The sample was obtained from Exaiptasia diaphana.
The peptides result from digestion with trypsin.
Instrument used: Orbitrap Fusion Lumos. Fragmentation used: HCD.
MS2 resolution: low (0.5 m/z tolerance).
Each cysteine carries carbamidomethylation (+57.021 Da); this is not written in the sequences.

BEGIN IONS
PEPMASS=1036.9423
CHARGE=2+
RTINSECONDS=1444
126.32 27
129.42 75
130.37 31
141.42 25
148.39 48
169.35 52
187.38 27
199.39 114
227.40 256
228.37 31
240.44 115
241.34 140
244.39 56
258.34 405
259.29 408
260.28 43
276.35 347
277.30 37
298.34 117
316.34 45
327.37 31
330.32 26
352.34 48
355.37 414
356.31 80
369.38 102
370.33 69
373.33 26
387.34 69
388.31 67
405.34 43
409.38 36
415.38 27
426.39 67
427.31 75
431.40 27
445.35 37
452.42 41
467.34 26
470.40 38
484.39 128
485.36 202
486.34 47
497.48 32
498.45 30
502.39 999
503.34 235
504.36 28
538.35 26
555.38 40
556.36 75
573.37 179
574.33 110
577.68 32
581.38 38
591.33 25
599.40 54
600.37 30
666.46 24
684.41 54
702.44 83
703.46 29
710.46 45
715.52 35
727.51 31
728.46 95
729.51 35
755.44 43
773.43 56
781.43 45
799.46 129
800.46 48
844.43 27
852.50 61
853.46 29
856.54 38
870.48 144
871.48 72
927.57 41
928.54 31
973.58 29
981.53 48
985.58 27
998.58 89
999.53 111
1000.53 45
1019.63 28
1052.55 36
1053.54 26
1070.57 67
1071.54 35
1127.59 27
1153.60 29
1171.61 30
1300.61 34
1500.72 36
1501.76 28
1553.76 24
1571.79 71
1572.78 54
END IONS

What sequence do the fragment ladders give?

From precursor m/z 1036.9423 and charge 2+, the neutral mass comes to 2071.870 Da.

y ladder from the C-terminus, baseline water + proton = 19.018:
y2 276.35: +257.33 = a mass that would fit A + W, or C(+57.02) + P, or E + K/Q, or R + T
y3 405.34: +128.99 = E
y4 502.39: +97.05 = P
y5 573.37: +70.98 = A
y7 773.43: +200.06 = a mass that would fit A + E, or L/I + S, or T + V
The whole peptide (MH+) lies 1299.45 above the last y ion, matching unidentified residues

Reading from the N-terminal end, the b series starts at a proton (1.007):
b 316.34: +315.33 = a mass that would fit E + W
b 445.35: +129.01 = E
b 574.33: +128.98 = E
b 702.44: +128.11 = K/Q
b 799.46: +97.02 = P
b 870.48: +71.02 = A
b 999.53: +129.05 = E
b 1070.57: +71.04 = A
b 1171.61: +101.04 = T
b 1300.61: +129.00 = E
b 1500.72: +200.11 = a mass that would fit A + E, or L/I + S, or T + V
b 1571.79: +71.07 = A

The steps fix [gap 315.33]EE(K/Q)PAEATE[gap 200.11]APE[gap 257.33], where a mass stands for residues that they leave open.

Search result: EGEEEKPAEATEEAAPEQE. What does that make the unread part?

315.33 = EGE (calculated 315.107)
200.11 = EA (calculated 200.080)
257.33 = QE (calculated 257.101)
The whole peptide comes to 2071.871 Da, against 2071.870 measured.

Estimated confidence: very strong, 99%
Fragment annotation: y2-17 at 259.29 | y2 at 276.35 | b3-18 at 298.34 | b3 at 316.34 | y3-18 at 387.34 | y3 at 405.34 | b4-18 at 427.31 | b4 at 445.35 | y4-18 at 484.39 | y4-17 at 485.36 | y4-17 isotope at 486.34 | y4 at 502.39 | y4 isotope at 503.34 | y5-18 at 555.38 | y5 at 573.37 | b5 at 574.33 | b6-18 at 684.41 | b6 at 702.44 | b6 isotope at 703.46 | y7-18 at 755.44 | y7 at 773.43 | b7-18 at 781.43 | b7 at 799.46 | b7 isotope at 800.46 | b8-18 at 852.50 | b8 at 870.48 | b8 isotope at 871.48 | b9-18 at 981.53 | y9-18 at 985.58 | b9 at 999.53 | b9 isotope at 1000.53 | b10-18 at 1052.55 | b10 at 1070.57 | b10 isotope at 1071.54 | b11-18 at 1153.60 | b11 at 1171.61 | b12 at 1300.61 | b14 at 1500.72 | b14 isotope at 1501.76 | b15-18 at 1553.76 | b15 at 1571.79 | b15 isotope at 1572.78